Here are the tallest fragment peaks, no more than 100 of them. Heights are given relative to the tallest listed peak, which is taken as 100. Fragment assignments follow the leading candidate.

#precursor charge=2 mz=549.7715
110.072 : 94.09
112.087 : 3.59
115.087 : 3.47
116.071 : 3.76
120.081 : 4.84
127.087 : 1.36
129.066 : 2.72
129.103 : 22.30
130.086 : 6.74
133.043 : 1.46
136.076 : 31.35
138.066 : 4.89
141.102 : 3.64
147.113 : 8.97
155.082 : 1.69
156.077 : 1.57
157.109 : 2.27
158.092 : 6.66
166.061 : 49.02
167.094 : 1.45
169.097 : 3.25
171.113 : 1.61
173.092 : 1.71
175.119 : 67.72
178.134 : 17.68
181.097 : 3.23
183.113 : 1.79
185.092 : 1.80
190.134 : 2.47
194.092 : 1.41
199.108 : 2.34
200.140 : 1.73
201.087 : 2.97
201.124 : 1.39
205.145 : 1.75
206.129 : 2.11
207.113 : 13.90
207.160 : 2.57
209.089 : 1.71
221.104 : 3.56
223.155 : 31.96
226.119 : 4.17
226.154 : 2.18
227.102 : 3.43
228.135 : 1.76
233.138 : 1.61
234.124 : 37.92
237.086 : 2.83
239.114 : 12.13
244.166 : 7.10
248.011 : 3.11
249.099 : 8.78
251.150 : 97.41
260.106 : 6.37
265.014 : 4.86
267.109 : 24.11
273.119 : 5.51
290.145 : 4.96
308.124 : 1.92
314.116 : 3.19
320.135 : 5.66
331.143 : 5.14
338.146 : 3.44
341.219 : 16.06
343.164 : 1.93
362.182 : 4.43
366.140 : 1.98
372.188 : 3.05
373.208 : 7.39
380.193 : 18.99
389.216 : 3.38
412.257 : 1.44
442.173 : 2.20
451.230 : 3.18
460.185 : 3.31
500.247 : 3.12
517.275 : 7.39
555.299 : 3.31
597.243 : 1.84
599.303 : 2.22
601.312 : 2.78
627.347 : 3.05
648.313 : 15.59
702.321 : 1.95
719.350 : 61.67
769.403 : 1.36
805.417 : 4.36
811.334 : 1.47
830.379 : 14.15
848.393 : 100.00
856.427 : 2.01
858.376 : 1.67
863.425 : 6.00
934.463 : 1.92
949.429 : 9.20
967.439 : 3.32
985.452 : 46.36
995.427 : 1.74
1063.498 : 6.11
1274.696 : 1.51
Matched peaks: y(1) 175.119, y(2) 290.145, y(3) 389.216, y(4) 517.275, y(5) 648.313, y(6) 719.350, y(7) 848.393, y(8) 985.452, b(2) 251.150, b(3) 380.193, b(4) 451.230, b(4)++ 226.119, y(1)-H2O 157.109, y(1)-NH3 158.092, y(2)-NH3 273.119, y(3)-NH3 372.188, y(4)-NH3 500.247, y(6)-NH3 702.321, y(7)-H2O 830.379, y(8)-H2O 967.439, b(2)-H2O 233.138, b(3)-H2O 362.182, a(2) 223.155, internal-EA-CO 173.092, internal-QV-CO 200.140, internal-EA 201.087, internal-QV 228.135, internal-HE-CO 239.114, internal-HE-H2O 249.099, internal-MQ 260.106, internal-HE 267.109, internal-HEA-H2O 320.135, internal-AMQ 331.143, internal-HEA 338.146, internal-QVD 343.164, internal-EAMQ 460.185, imm. H 110.072, imm. R-NH3 112.087
Best hit: LHEAMQVDR
ID confidence: very strong, 99%
Monoisotopic mass: 1097.5288 Da; Explained intensity: 66%; Measured neutral mass: 1097.528 Da; Order taken from the database: none

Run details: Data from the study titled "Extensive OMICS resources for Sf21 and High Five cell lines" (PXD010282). The study covers Spodoptera frugiperda and Trichoplusia ni. The sample: strain: Sf21; material: cells; extract: tryptic peptides, high pH reversed-phase prefractionated; method: MaxQuant Andromeda peak list, HCD FTMS. The digest was prepared with trypsin. Processing: isotope clusters collapsed and converted to charge 1; other peaks left as measured.